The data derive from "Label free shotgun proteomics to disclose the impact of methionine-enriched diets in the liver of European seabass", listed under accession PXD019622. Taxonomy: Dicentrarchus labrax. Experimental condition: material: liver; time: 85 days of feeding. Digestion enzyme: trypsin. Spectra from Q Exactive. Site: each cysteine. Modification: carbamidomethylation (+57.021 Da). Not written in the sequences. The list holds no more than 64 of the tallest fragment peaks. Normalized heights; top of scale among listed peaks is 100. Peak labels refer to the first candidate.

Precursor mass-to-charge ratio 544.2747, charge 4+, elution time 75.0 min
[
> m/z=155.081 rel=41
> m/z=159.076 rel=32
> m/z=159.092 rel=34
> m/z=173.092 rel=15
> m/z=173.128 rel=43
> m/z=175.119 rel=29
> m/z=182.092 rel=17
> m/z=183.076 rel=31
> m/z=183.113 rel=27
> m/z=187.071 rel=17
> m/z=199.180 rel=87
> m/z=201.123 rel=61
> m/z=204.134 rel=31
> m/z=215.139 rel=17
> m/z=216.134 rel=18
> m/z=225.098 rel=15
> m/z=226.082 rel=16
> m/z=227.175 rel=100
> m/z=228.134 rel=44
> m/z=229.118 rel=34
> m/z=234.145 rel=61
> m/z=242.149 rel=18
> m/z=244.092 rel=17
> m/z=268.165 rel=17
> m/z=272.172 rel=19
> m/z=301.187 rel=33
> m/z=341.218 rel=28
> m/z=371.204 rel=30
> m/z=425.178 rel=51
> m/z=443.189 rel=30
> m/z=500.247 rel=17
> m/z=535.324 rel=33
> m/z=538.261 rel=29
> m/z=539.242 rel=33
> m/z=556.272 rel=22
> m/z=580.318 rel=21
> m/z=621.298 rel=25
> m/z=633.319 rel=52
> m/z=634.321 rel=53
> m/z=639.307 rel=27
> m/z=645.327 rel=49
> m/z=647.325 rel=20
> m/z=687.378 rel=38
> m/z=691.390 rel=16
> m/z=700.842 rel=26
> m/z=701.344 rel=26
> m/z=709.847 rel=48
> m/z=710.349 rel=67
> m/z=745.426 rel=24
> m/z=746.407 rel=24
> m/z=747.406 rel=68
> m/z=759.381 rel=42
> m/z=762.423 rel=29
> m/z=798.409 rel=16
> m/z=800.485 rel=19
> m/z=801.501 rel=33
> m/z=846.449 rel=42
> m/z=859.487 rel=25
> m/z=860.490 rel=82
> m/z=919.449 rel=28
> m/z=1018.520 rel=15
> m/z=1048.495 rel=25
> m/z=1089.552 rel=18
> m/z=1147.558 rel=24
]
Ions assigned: 182.092: b2-18 | 183.076: b2-17 | 216.134: y2-18 | 234.145: y2 | 371.204: y3 | 425.178: b4-18 | 443.189: b4 | 500.247: y4 | 538.261: b5-18 | 539.242: b5-17 | 556.272: b5 | 639.307: b6-18 | 645.327: y10^2 | 700.842: y11-18^2 | 701.344: y11-18^2 M+1 | 709.847: y11^2 | 710.349: y11^2 M+1 | 759.381: y12^2 | 1048.495: b9
Suggested sequence: QAENLTVEYDRLLEEHSK [99%]
PTMs: none
Formula: C93H148N26O34
Calculated monoisotopic mass: 2173.0651 Da
Share of listed intensity explained: 30%
Backbone bonds with an ion: 9 of 17
Taxon: Dicentrarchus labrax
Stretches of unproven order: Q1-N4, D10-E14, S17-K18